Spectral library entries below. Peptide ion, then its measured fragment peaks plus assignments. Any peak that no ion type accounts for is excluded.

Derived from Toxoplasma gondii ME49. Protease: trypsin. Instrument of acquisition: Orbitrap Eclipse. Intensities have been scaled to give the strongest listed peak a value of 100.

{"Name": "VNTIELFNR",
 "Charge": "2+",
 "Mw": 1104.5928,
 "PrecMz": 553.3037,
 "peaks": [[84.044, 4, "Imm-E-H2O"], [86.096, 14, "Imm-L/I"], [120.080, 19, "Imm-F"], [175.119, 13, "y1+"], [186.123, 6, "a2+"], [197.092, 8, "b2-NH3+"], [214.119, 29, "b2+"], [216.098, 6, "internal-NT"], [289.161, 6, "y2+"], [297.156, 17, "b3-H2O+"], [315.167, 15, "b3+"], [436.232, 18, "y3+"], [494.766, 11, "y8-H2O++"], [549.316, 35, "y4+"], [660.345, 8, "y5-H2O+"], [678.357, 100, "y5+"], [791.443, 46, "y6+"], [892.489, 63, "y7+"], [988.520, 9, "y8-H2O+"], [989.500, 7, "y8-NH3+"], [1006.531, 20, "y8+"]]}
Estimated probability: 99%

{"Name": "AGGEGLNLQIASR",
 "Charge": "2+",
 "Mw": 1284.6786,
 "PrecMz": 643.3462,
 "peaks": [[102.055, 11, "Imm-E"], [175.119, 21, "y1+"], [333.189, 26, "y3+"], [446.275, 21, "y4+"], [574.332, 41, "y5+"], [687.417, 37, "y6+"], [801.459, 100, "y7+"], [914.535, 14, "y8+"], [971.565, 61, "y9+"]]}
Estimated probability: 99%

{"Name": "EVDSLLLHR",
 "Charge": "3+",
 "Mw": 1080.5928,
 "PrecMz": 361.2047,
 "peaks": [[84.044, 29, "Imm-E-H2O"], [86.096, 100, "Imm-L/I"], [88.039, 7, "Imm-D"], [102.055, 8, "a1+"], [110.071, 23, "Imm-H"], [112.087, 5, "Imm-R-NH3"], [157.108, 3, "y1-H2O+"], [158.093, 11, "y1-NH3+"], [175.072, 22, "internal-DS-CO"], [175.119, 74, "y1+"], [185.056, 5, "internal-DS-H2O"], [187.108, 4, "internal-VD-CO"], [199.181, 13, "internal-LL-CO"], [201.124, 34, "a2+"], [203.066, 16, "internal-DS"], [211.108, 13, "b2-H2O+"], [213.135, 4, "y3++"], [215.103, 3, "internal-VD"], [227.176, 4, "internal-LL"], [251.151, 11, "internal-LH"], [269.677, 7, "y4++"], [294.168, 5, "y2-H2O+"], [295.152, 17, "y2-NH3+"], [312.178, 40, "y2+"], [316.151, 7, "a3+"], [326.138, 3, "b3-H2O+"], [326.220, 4, "y5++"], [364.235, 6, "internal-LLH"], [408.233, 10, "y3-NH3+"], [425.263, 87, "y3+"], [521.316, 8, "y4-NH3+"], [538.346, 89, "y4+"], [651.429, 19, "y5+"], [738.461, 6, "y6+"]]}
Estimated probability: 99%

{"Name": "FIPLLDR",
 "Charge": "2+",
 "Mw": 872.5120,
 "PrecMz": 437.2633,
 "peaks": [[86.096, 34, "Imm-L/I"], [112.087, 1, "Imm-R-NH3"], [120.081, 43, "Imm-F"], [158.092, 2, "y1-NH3+"], [175.119, 25, "y1+"], [183.149, 20, "internal-IP-CO"], [211.144, 11, "internal-IP"], [233.165, 48, "a2+"], [261.160, 4, "b2+"], [273.120, 3, "y2-NH3+"], [290.146, 3, "y2+"], [307.187, 38, "y5++"], [324.228, 2, "internal-IPL"], [386.204, 3, "y3-NH3+"], [403.230, 32, "y3+"], [439.254, 3, "internal-PLLD"], [499.288, 1, "y4-NH3+"], [516.314, 37, "y4+"], [595.353, 2, "y5-H2O+"], [596.340, 5, "y5-NH3+"], [613.365, 100, "y5+"]]}
Estimated probability: 99%